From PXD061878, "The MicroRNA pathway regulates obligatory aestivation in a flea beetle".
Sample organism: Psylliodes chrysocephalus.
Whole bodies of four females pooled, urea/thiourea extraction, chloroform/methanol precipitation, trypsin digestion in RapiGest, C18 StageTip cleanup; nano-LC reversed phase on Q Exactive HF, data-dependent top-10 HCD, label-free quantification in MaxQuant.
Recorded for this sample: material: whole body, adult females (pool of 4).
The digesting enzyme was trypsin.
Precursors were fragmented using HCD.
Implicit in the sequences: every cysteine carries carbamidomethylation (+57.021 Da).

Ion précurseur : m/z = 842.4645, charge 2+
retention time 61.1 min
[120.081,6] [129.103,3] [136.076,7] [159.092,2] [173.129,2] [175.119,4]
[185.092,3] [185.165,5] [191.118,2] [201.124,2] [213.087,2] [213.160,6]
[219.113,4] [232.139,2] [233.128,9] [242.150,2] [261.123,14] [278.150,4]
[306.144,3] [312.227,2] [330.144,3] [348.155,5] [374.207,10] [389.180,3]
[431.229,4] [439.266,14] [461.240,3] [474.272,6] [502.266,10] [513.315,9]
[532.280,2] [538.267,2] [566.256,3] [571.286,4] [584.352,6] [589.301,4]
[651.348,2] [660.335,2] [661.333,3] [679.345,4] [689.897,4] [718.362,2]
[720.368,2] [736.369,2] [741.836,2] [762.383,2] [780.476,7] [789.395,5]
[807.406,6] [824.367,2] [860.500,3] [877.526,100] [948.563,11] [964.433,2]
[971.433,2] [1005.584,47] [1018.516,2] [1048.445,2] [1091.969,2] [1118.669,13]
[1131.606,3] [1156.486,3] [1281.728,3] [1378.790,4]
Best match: FASPYLGAPPVAPALGR
Reliability: firm, 99%
Mods: none | Formula: C80H122N20O20 | Theoretical neutral mass: 1682.9144 Da | Explained intensity: 83% | Backbone bonds with an ion: 12 of 16 | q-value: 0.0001 | Species: Psylliodes chrysocephalus | Observed mass: 1682.914 Da | Order not fixed by the main ion series: F1-A2, P10-V11, P13-L15
Ions assigned:
120.081  imm(F)
136.076  imm(Y)
175.119  y(1)
185.092  int SP
191.118  a(2)
219.113  b(2)
232.139  y(2)
233.128  int PY-CO
242.150  int LGA
261.123  int PY
278.150  a(3)
306.144  b(3)
330.144  int SPY-H2O
348.155  int SPY
374.207  int PYL
431.229  int PYLG
439.266  y(9)++
461.240  int SPYL
502.266  int PYLGA
513.315  y(5)
538.267  a(5)
566.256  b(5)
584.352  y(6)
651.348  a(6)
661.333  b(6)-H2O
679.345  b(6)
689.897  y(14)++
718.362  b(7)-H2O
736.369  b(7)
780.476  y(8)
789.395  b(8)-H2O
807.406  b(8)
860.500  y(9)-NH3
877.526  y(9)
948.563  y(10)
1005.584  y(11)
1118.669  y(12)
1281.728  y(13)
1378.790  y(14)